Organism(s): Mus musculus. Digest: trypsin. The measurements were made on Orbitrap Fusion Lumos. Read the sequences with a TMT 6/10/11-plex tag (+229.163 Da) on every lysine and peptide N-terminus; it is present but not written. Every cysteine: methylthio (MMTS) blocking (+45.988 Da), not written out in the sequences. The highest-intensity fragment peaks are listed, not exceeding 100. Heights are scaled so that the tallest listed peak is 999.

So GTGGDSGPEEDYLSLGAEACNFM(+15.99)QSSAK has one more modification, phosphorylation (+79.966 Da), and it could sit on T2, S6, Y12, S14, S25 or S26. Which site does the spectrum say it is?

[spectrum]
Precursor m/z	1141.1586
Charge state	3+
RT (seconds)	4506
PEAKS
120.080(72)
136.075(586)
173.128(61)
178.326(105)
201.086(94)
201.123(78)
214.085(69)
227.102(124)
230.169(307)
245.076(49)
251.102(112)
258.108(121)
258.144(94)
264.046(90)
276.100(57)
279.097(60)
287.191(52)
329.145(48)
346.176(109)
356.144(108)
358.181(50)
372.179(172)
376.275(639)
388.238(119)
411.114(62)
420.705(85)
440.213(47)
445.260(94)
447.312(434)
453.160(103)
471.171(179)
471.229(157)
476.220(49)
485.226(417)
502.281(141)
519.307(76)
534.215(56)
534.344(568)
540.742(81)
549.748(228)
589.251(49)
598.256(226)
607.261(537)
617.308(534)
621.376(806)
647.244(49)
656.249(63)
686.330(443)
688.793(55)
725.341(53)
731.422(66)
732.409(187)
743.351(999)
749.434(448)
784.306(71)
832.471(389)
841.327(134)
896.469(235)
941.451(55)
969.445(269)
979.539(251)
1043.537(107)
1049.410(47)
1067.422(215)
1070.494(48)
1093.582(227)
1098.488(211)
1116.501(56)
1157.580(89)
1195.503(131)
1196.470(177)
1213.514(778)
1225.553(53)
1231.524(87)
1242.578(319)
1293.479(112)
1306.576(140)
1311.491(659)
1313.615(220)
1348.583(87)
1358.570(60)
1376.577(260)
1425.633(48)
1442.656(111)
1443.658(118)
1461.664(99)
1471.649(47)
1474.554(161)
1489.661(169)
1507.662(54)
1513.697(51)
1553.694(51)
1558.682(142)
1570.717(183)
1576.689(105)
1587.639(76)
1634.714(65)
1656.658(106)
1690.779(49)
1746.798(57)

Position of the modification: S6. Written out: GTGGDS(+79.97)GPEEDYLSLGAEACNFM(+15.99)QSSAK. There is a fit between b2 at 388.238, b4 at 502.281 and b5 at 617.308 and S6, and none between b2 at 388.238, b4 at 502.281 and b5 at 617.308 and T2. The ions b9 at 1067.422, b10 at 1196.470 and b11 at 1311.491 fit S6 and not Y12. Judged by b9 at 1067.422, b10 at 1196.470 and b11 at 1311.491, the fit is to S6 and not to S14.

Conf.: very strong
Annotation:
743.351 → b7-H3PO4
621.376 → y4
1213.514 → b11-H3PO4
1311.491 → b11
376.275 → y1
136.075 → immonium Y
534.344 → y3
617.308 → b5
749.434 → y5
686.330 → b6-H3PO4
447.312 → y2
832.471 → y6-CH4SO
1242.578 → y9-CH4SO
230.169 → cleaved tag
969.445 → b9-H3PO4
1376.577 → b12-H3PO4
979.539 → y7-CH4SO
896.469 → y6
1093.582 → y8-CH4SO
1313.615 → y10-CH4SO
1067.422 → b9
1098.488 → b10-H3PO4
732.409 → y5-NH3
1570.717 → y13-CH4SO
471.171 → int. PEED
1196.470 → b10
1489.661 → b13-H3PO4
1474.554 → b12
502.281 → b4
1306.576 → y9
841.327 → b7
227.102 → int. PE
258.108 → int. GAE
388.238 → b2
1443.658 → y11-CH4SO 13C
1293.479 → b11-H2O
251.102 → int. DY-CO
1442.656 → y11-CH4SO
356.144 → int. PEE
1043.537 → y7
1656.658 → b14-H2O
1576.689 → b14-H3PO4
201.086 → int. AE
258.144 → int. SLG
445.260 → b3
264.046 → int. CN
1157.580 → y8
201.123 → int. LS
1587.639 → b13
120.080 → immonium F
784.306 → b6
731.422 → y5-H2O
1634.714 → y13
411.114 → int. CNF
173.128 → int. LS-CO
279.097 → int. DY
1746.798 → b16-H3PO4
276.100 → int. M(+15.99)Q
287.191 → b1
1513.697 → y12-CH4SO
245.076 → int. ED
329.145 → int. GAEA
1049.410 → b9-H2O